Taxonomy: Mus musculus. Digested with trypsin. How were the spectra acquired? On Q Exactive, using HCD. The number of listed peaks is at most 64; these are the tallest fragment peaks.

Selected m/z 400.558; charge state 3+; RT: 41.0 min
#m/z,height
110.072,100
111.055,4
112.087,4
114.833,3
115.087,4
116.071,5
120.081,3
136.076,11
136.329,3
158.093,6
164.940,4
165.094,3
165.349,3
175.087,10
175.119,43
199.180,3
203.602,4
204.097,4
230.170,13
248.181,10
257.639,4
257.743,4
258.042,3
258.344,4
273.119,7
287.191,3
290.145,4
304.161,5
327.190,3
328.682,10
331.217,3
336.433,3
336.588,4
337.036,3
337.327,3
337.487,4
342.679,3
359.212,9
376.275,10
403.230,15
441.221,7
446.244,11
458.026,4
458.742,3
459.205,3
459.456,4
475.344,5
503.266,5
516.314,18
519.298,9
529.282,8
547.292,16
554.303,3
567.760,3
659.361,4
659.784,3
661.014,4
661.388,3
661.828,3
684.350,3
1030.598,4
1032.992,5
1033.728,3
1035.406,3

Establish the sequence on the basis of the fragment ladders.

The precursor, m/z 400.558 with charge state 3+, has neutral mass 1198.652 Da.

Starting from water plus a proton (19.018), the y series reads from the C-terminus:
y1 175.119: +156.101 = R
y2 290.145: +115.026 = D
y3 403.230: +113.085 = L/I
y4 516.314: +113.084 = L/I
Subtract the last y ion from the whole peptide (MH+): 683.35 = an unread stretch

Series: b; read from: N-terminus; start: a proton (1.007):
b1 359.212: +358.205 = E with the terminal +229.16
b2 446.244: +87.032 = S
b3 547.292: +101.048 = T
b4 684.350: +137.058 = H

The peptide [TMT6plex]-ESTHLIDR is the match, with a theoretical mass of 1198.651 Da. Telling L from I takes more than these masses.

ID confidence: 99%
Assignments: 110.072 = imm(H); 175.119 = y1; 516.314 = y4; 547.292 = b3; 403.230 = y3; 230.170 = cleaved tag; 446.244 = b2; 519.298 = a3; 359.212 = b1; 529.282 = b3-H2O; 273.119 = y2-NH3; 158.093 = y1-NH3; 112.087 = imm(R-NH3); 290.145 = y2; 684.350 = b4; 327.190 = y5^2+; 342.679 = b4^2+; 331.217 = a1